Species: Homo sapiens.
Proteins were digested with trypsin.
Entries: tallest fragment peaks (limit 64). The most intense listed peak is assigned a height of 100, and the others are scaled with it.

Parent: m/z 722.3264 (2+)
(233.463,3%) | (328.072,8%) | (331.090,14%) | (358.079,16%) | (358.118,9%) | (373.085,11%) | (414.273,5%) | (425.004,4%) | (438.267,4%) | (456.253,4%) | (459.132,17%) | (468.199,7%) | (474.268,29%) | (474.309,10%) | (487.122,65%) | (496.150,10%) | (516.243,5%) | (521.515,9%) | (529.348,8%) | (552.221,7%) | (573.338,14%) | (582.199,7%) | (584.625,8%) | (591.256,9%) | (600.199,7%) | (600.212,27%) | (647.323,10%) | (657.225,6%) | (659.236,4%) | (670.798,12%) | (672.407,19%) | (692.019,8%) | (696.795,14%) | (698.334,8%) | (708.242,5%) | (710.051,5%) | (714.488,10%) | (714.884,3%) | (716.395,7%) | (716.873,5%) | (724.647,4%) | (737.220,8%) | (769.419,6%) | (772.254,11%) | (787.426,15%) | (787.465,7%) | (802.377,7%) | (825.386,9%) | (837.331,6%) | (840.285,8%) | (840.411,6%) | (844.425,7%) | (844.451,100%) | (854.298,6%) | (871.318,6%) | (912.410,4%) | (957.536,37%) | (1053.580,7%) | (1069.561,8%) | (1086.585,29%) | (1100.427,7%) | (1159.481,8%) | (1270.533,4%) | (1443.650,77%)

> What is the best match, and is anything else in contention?
NY[Phospho]ELGDVVEAVR
Chance of being right: 0.99
Alternative assignments: n/a

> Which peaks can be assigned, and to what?
358.079 b(2), 456.253 y(4)-H2O, 459.132 a(3), 474.268 y(4), 487.122 b(3), 573.338 y(5), 582.199 b(4)-H2O, 600.212 b(4), 657.225 b(5), 672.407 y(6), 769.419 y(7)-H2O, 772.254 b(6), 787.426 y(7), 844.451 y(8), 854.298 b(7)-NH3, 871.318 b(7), 957.536 y(9), 1069.561 y(10)-NH3, 1086.585 y(10), 1443.650 precursor